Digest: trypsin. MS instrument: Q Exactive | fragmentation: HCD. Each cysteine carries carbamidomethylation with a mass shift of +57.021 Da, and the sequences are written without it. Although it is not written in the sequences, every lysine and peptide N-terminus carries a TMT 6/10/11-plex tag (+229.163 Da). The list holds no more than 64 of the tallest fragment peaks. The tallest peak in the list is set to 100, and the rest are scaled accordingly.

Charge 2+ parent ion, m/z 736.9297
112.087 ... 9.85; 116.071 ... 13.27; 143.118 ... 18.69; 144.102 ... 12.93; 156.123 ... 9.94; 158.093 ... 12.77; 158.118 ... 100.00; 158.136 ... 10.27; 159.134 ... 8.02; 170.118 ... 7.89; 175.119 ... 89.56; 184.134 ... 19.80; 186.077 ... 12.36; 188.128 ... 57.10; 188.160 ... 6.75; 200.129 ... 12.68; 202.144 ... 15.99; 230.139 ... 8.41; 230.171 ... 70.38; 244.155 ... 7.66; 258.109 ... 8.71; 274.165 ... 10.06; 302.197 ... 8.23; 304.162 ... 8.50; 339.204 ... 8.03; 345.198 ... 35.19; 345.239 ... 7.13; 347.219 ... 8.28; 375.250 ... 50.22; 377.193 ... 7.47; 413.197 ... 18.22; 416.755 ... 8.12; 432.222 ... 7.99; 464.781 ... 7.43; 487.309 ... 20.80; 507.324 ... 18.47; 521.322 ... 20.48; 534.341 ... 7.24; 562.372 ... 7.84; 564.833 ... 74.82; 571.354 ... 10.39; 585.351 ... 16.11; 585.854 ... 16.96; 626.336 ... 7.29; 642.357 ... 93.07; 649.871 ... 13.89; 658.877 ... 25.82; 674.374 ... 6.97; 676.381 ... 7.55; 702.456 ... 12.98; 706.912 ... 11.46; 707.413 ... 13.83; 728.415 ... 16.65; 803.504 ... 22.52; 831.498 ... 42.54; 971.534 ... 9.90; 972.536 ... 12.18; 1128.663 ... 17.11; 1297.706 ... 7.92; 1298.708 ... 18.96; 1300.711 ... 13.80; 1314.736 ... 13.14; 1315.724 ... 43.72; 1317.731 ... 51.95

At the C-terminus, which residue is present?
It is arginine (R).

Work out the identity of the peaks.
175.119: y1 +R
304.162: y2 +E
432.222: y3 +Q
642.357: y5 +PL
1128.663: y7 +KE
564.833: y7++
345.198: b1 +D
702.456: b2 +K
831.498: b3 +E
464.781: b4++ +P
521.322: b5++ +L
585.351: b6++ +Q
649.871: b7++ +E
158.093: y1-NH3
803.504: a3
728.415: precursor-NH3++
339.204: int. PLQ
112.087: R-NH3 immonium
230.171: intact tag
585.854: b6++ iso1

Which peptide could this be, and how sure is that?
1. DKEPLQER (0.99)

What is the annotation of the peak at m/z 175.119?
m/z 175.119 is y1: the last residue (R), charge 1+.